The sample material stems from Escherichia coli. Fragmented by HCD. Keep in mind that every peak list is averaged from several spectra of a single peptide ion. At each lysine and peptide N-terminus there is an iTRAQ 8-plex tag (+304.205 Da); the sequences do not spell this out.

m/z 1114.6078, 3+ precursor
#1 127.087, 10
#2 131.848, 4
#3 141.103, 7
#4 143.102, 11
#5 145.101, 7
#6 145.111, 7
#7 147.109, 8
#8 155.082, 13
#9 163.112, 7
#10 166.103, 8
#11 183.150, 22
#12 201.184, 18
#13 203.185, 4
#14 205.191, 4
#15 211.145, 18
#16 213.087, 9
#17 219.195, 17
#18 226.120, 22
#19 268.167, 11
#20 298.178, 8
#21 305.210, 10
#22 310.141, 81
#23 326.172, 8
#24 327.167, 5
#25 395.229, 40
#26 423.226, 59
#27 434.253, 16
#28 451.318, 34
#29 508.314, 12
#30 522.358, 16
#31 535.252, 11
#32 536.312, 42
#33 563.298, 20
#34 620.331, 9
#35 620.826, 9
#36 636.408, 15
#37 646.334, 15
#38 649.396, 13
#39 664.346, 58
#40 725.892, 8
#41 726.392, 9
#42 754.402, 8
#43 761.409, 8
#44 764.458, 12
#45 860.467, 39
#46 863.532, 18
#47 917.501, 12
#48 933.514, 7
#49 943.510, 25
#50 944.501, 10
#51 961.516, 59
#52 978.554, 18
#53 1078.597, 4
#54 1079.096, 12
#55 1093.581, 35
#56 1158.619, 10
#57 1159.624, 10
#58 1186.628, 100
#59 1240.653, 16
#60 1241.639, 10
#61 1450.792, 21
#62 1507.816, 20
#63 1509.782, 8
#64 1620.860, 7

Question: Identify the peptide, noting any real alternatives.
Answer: {"EETPVTPQPPDILLGPLFN[Deamidated]DVQNAK": "99%"}

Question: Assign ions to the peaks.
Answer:
| m/z | ion |
|---|---|
| 127.087 | int. GP-CO |
| 155.082 | int. GP |
| 183.150 | int. PL-CO |
| 211.145 | int. PL |
| 213.087 | int. PD |
| 226.120 | int. PQ |
| 268.167 | int. LGP |
| 298.178 | int. TPV |
| 305.210 | intact tag |
| 310.141 | int. PPD |
| 326.172 | int. PDI |
| 327.167 | int. TPQ |
| 395.229 | int. PVTP |
| 423.226 | int. PPDI |
| 434.253 | b1 |
| 451.318 | y1 |
| 522.358 | y2 |
| 535.252 | int. PQPPD |
| 536.312 | int. PPDIL |
| 563.298 | b2 |
| 620.826 | y8 2+ |
| 636.408 | y3 |
| 646.334 | b3-H2O |
| 649.396 | int. PPDILL |
| 664.346 | b3 |
| 725.892 | y10 2+ |
| 726.392 | y10 2+ iso1 |
| 754.402 | y11 2+ |
| 761.409 | b4 |
| 764.458 | y4 |
| 860.467 | b5 |
| 863.532 | y5 |
| 933.514 | a6 |
| 943.510 | b6-H2O |
| 944.501 | b6-H2O iso1 |
| 961.516 | b6 |
| 978.554 | y6 |
| 1078.597 | y17 2+ |
| 1093.581 | y7 |
| 1158.619 | a8 |
| 1159.624 | a8 iso1 |
| 1186.628 | b8 |
| 1240.653 | y8 |
| 1241.639 | y8 iso1 |
| 1450.792 | y10 |
| 1507.816 | y11 |
| 1620.860 | y12 |

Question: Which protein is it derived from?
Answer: Periplasmic trehalase (treA, P13482), residues 31 to 55.

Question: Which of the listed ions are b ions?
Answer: b1, b2, b3, b4, b5, b6 and b8.